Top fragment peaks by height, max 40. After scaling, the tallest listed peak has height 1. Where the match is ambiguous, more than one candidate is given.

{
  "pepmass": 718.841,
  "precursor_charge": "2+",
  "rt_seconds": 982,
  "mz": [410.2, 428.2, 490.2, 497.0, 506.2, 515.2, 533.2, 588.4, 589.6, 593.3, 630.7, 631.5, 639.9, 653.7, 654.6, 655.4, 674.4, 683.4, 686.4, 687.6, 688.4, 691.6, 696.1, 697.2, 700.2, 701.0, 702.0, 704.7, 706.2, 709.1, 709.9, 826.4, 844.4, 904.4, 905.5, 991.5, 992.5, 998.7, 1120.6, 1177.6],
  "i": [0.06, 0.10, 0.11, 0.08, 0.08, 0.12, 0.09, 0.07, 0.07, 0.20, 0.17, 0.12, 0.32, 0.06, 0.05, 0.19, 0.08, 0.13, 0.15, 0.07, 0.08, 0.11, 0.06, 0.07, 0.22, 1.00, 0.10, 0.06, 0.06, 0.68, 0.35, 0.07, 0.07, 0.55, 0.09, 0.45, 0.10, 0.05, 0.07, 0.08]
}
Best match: GTTGESPTLSTEEK
Confidence: 0.99
PTMs: none
Formula: C58H97N15O27
Monoisotopic mass: 1435.6678 Da
Backbone bonds with an ion: 8 of 13
Neutral mass: 1435.667 Da
Cleavage: one end was not made by the enzyme
Order taken from the database: G1-T2, P7-T8, T11-K14
Ion assignments: 506.2 y4; 593.3 y5; 706.2 y6; 904.4 y8; 991.5 y9; 1120.6 y10; 1177.6 y11; 639.9 y12++; 533.2 b6; 844.4 b9; 688.4 y6-H2O; 428.2 b5-H2O; 515.2 b6-H2O; 826.4 b9-H2O; 905.5 y8 M+1; 992.5 y9 M+1

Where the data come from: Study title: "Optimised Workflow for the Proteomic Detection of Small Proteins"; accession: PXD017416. The sample was obtained from Bacillus subtilis subsp. subtilis str. 168. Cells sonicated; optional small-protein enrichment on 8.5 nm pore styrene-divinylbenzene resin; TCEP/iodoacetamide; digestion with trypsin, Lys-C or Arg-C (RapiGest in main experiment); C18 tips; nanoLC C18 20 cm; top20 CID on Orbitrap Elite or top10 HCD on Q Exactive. Experimental condition: strain: 168 trp+; material: cells (intracellular proteins); extract: Lys-C digest; method: LTQ Orbitrap Elite, CID. Enzyme used for proteolysis: trypsin. Fragmentation technique: CID. Fragment m/z values are accurate only to about 0.5.